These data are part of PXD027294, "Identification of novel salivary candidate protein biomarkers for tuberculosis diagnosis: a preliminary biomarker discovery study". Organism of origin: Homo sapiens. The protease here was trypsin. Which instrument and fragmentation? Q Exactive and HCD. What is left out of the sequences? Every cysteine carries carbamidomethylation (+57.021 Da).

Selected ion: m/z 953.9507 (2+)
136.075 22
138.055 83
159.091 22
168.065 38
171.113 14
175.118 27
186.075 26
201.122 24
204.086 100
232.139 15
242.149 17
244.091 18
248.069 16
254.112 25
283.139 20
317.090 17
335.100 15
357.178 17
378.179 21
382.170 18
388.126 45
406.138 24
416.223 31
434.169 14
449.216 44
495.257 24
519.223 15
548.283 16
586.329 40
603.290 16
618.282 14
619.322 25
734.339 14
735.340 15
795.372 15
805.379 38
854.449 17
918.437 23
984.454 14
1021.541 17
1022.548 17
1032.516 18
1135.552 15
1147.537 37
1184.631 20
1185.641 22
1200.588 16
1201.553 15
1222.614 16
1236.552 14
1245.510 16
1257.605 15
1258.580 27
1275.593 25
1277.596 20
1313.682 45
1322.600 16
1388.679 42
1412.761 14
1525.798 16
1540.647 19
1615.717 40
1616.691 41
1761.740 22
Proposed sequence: SCSALLQDNIADAVACAK (firm, 99%)
Mods: only the fixed ones
Molecular formula: C77H131N23O29S2
Calculated mass: 1905.8924 Da
Share of listed intensity explained: 29%
Bond coverage: 12 of 17
Species: Homo sapiens
Matched peaks: 201.122 (y2-NH3); 242.149 (int. AVA); 248.069 (b2); 317.090 (b3-H2O); 335.100 (b3); 357.178 (int. LQD); 378.179 (y3); 388.126 (b4-H2O); 406.138 (b4); 449.216 (y4); 519.223 (b5); 548.283 (y5); 619.322 (y6); 805.379 (y8); 1032.516 (y10); 1147.537 (y11); 1275.593 (y12); 1388.679 (y13)